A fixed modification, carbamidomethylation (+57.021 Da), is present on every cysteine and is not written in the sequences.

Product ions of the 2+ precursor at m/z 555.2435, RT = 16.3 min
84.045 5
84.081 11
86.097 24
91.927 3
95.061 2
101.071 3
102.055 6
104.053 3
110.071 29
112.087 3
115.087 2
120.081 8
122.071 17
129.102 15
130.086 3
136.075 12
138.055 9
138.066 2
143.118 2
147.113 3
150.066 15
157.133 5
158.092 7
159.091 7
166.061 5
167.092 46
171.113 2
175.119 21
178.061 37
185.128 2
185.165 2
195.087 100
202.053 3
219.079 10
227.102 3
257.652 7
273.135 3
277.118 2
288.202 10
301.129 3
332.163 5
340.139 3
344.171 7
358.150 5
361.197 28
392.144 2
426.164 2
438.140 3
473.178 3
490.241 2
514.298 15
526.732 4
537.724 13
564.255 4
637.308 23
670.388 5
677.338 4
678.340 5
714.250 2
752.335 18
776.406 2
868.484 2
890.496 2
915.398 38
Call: GHYDFEWR
Certainty: 0.99
PTMs: none | Theoretical neutral mass: 1108.4726 Da | Cleavages seen: 7 of 7 | Order not shown by the fragments: none
Peak assignments: 175.119 [y1], 361.197 [y2], 490.241 [y3], 637.308 [y4], 752.335 [y5], 915.398 [y6], 526.732 [y7²⁺], 195.087 [b2], 358.150 [b3], 473.178 [b4], 158.092 [y1-NH3], 344.171 [y2-NH3], 340.139 [b3-H2O], 167.092 [a2], 273.135 [HY-CO internal], 277.118 [FE internal], 301.129 [HY internal], 392.144 [DFE internal], 426.164 [YDF internal], 84.045 [imm. E-H2O], 102.055 [imm. E], 110.071 [imm. H], 112.087 [imm. R-NH3], 120.081 [imm. F], 136.075 [imm. Y], 159.091 [imm. W]

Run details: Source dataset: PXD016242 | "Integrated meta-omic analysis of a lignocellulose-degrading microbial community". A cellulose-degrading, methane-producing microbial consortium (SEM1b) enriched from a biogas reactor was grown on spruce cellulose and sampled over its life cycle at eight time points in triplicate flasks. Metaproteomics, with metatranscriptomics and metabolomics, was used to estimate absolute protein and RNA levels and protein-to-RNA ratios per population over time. Recorded for this sample: organism: SEM1b microbial consortium (Ruminiclostridium thermocellum, Coprothermobacter proteolyticus, Methanothermobacter thermautotrophicus and others); material: cells from culture; medium: spruce cellulose medium; time: 18 h. The sample was digested using trypsin. Acquisition details: instrument Q Exactive, fragmentation HCD.